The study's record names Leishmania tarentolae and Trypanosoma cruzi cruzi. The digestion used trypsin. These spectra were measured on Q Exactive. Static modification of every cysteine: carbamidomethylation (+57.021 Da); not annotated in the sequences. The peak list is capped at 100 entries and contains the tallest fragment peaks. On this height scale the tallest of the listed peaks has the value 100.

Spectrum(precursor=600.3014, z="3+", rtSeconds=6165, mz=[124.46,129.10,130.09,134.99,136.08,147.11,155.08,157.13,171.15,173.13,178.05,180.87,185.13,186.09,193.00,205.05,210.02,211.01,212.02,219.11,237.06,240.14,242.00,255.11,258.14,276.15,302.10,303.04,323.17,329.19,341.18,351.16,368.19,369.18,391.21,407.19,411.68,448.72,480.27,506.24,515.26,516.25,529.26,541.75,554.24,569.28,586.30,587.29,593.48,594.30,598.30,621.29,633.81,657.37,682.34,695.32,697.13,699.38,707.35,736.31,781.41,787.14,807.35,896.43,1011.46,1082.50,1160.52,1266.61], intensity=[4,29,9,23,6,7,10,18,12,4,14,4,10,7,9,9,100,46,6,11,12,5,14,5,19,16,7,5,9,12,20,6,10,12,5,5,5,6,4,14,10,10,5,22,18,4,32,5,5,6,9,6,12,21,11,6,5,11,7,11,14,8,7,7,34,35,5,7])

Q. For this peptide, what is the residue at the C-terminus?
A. Residue: lysine (K).

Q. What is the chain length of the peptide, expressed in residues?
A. 16 residues in total.

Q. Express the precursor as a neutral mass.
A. Computed: 1797.882 Da. Method: (m/z − 1.00728) × 3.

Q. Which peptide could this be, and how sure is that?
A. QGSLFAIAN[Deamidated]DVKYDEK
Match confidence: 0.99
Other possibilities: n/a

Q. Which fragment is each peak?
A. y(9)+ 1082.50; y(8)+ 1011.46; b(6)-H2O+ 586.30; y(1)-H2O+ 129.10; y(9)++ 541.75; y(2)-H2O+ 258.14; internal AI-CO 157.13; y(4)+ 554.24; y(2)+ 276.15; y(6)+ 781.41; y(8)++ 506.24; b(4)-NH3+ 369.18; y(11)++ 633.81; y(5)+ 682.34; b(7)-H2O+ 699.38; internal FA 219.11; b(4)-H2O+ 368.19; internal AI 185.13; b(5)-H2O+ 515.26; b(5)-NH3+ 516.25; y(1)-NH3+ 130.09; y(10)++ 598.30; y(7)+ 896.43; b(2)+ 186.09; y(1)+ 147.11; internal AN[Deamidated]D 302.10; y(12)++ 707.35; Imm-Y 136.08; parent-H2O+++ 594.30; y(7)++ 448.72; y(6)++ 391.21; b(3)-H2O+ 255.11; internal KYD 407.19